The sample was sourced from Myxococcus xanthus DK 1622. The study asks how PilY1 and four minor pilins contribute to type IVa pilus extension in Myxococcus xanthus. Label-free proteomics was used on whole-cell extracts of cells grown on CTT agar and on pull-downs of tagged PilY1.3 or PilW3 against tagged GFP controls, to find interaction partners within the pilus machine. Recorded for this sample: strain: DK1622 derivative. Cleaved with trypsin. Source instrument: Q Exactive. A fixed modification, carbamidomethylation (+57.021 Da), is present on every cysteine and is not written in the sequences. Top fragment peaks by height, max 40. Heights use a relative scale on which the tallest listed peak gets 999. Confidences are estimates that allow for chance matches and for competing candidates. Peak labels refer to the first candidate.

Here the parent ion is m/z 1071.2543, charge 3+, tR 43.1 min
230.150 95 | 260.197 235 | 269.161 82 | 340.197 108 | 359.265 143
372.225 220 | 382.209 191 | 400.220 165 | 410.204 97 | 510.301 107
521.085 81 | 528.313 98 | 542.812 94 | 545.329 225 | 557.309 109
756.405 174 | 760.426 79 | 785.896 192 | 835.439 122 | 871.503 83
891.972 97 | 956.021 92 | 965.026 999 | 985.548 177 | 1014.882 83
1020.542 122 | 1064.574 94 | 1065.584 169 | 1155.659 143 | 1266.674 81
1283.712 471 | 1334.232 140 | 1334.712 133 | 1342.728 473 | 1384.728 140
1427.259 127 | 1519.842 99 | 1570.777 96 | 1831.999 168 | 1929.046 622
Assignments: 260.197 y2, 359.265 y3, 545.329 y5, 1519.842 y14, 760.426 y14++, 1831.999 y18, 1929.046 y19, 965.026 y19++, 1064.574 y21++, 1342.728 y26++, 400.220 b5, 528.313 b6, 871.503 b9, 985.548 b10, 542.812 b11++, 1155.659 b12, 1283.712 b13, 1334.232 b27++, 1427.259 b29++, 956.021 y19-H2O++, 1020.542 y20-NH3++, 382.209 b5-H2O, 510.301 b6-H2O, 1266.674 b13-NH3, 372.225 a5, 1065.584 precursor-NH3+++, 230.150 internal-TK, 410.204 internal-QPPS, 557.309 internal-PVFNV
Possible sequences:
1) GIAGTKPVFNVAQPPSGAPVERPLPADADVLK (confidence 0.90)
PTMs: none | Precursor mass error: +0.3 ppm | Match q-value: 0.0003